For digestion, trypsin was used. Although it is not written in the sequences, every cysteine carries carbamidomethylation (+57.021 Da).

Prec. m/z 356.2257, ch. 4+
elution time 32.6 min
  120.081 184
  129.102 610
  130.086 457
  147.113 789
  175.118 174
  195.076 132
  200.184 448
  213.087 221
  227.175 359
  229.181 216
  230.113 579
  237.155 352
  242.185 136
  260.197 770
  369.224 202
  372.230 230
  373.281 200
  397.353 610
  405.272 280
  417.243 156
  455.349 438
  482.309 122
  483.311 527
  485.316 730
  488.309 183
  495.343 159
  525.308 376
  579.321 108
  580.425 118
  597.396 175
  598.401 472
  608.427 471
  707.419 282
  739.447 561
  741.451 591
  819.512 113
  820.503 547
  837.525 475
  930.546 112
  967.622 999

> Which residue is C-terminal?
K, that is, lysine.

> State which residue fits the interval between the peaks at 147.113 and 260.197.
Gap 113.084: leucine or isoleucine (L/I), residue mass 113.084.

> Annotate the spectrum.
129.102 is y_1-H2O | 130.086 is y_1-NH3 | 147.113 is y_1 | 213.087 is b_2-NH3 | 230.113 is b_2 | 242.185 is y_2-H2O | 260.197 is y_2 | 373.281 is y_3 | 488.309 is y_4 | 495.343 is int. LKRP | 525.308 is b_9(2+) | 707.419 is b_6-NH3 | 819.512 is b_7-H2O | 820.503 is b_7-NH3 | 837.525 is b_7

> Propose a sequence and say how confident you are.
TQLKRPLPDILK
Match probability: 99%
Runners-up: none in contention

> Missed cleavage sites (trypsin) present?
1 skipped, after K4.